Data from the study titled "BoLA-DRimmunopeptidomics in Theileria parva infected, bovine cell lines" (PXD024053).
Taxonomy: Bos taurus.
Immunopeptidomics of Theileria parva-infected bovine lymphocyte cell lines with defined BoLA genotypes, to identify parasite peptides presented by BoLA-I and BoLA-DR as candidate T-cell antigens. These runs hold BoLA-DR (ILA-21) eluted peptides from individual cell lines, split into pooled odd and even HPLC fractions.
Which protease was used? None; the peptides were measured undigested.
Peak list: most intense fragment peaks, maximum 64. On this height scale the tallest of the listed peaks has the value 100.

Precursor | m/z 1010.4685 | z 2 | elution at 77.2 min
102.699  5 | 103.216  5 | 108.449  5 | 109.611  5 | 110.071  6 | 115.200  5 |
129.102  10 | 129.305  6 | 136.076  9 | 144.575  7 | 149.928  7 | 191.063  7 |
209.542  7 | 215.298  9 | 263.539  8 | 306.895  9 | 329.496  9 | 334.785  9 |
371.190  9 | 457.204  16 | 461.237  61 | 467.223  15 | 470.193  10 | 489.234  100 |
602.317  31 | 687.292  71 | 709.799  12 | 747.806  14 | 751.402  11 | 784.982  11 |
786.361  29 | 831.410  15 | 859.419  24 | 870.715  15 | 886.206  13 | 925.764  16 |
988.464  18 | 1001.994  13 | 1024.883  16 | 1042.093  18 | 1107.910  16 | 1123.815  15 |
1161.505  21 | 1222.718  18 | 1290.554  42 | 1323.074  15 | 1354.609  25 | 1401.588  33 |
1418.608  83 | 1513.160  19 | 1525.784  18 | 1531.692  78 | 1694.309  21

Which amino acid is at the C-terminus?
D = aspartate.

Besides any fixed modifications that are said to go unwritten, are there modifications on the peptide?
Yes. Mods: cyclisation to pyroglutamate on the N-terminus and oxidation on M9.

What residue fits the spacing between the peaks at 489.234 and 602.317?
Gap 113.083: leucine or isoleucine (L/I), residue mass 113.084.

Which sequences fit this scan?
(-17.03)-QTYIIQEEM(+15.99)VVTEHVSD [99%]

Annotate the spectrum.
b4 489.234, y12 1418.608, y13 1531.692, y6 687.292, a4 461.237, y11 1290.554, y12-NH3 1401.588, b5 602.317, y7 786.361, y12-CH4SO 1354.609, b7 859.419, y10 1161.505, b8 988.464, y4 457.204, int VTEH 467.223, int IQE 371.190, imm. Y 136.076, imm. H 110.071

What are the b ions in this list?
b4, b5, b7 and b8.

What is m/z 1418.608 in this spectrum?
At m/z 1418.608 the ion is y12, which denotes the last 12 residues (QEEMVVTEHVSD), charge 1+.

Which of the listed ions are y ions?
y4, y6, y7, y10, y11, y12 and y13.

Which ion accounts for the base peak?
m/z 489.234 represents b4, namely the first 4 residues (QTYI), charge 1+.